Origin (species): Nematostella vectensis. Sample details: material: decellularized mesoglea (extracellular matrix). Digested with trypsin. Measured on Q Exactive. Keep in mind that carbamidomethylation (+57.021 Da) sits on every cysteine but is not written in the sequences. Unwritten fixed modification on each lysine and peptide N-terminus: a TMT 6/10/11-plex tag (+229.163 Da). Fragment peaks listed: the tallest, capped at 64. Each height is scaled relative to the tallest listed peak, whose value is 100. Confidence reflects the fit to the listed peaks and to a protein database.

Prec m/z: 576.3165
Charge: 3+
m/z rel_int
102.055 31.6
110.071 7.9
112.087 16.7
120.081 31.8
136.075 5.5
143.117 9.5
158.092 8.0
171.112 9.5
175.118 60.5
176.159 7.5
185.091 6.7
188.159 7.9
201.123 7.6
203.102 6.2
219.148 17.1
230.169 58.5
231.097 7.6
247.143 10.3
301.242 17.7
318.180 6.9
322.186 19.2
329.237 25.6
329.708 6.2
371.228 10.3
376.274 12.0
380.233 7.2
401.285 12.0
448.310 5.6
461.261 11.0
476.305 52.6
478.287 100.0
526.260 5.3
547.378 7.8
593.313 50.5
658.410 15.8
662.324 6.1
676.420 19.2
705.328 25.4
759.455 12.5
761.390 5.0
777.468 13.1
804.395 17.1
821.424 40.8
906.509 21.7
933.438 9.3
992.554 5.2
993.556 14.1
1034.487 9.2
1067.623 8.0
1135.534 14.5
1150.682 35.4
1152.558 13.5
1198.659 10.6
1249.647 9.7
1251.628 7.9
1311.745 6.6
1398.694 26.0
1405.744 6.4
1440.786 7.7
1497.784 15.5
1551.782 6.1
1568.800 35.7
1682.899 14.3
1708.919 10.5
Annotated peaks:
mz,ion
175.118,y1 +R
322.186,y2 +F
478.287,y3 +R
593.313,y4 +D
821.424,y6 +VE
526.260,y8(2+) +TE
1152.558,y9 +T
1251.628,y10 +V
1398.694,y11 +F
329.237,b1 +V
476.305,b2 +F
676.420,b4 +VT
777.468,b5 +T
906.509,b6 +E
1249.647,b9 +VED
1405.744,b10 +R
158.092,y1-NH3
461.261,y3-NH3
705.328,y5-NH3
804.395,y6-NH3
933.438,y7-NH3
1034.487,y8-NH3
1135.534,y9-NH3
658.410,b4-H2O
759.455,b5-H2O
301.242,a1
448.310,a2
547.378,a3
185.091,TT-H2O internal
201.123,VT internal
203.102,TT internal
219.148,FV-CO internal
231.097,TE internal
247.143,FV internal
102.055,immonium E
112.087,immonium R-NH3
120.081,immonium F
230.169,whole tag
Candidates:
- VFVTTEVEDRFR, confident, 99%
Mods: only the fixed ones
Molecular formula: C75[13C]4H124N19[15N]O23
Precursor mass error: +1.4 ppm
Share of listed intensity explained: 74%
Source protein: Calponin-homology (CH) domain-containing protein (NEMVEDRAFT_v1g239614, A7RNL3)
Residues whose order the peaks leave open: V7-E8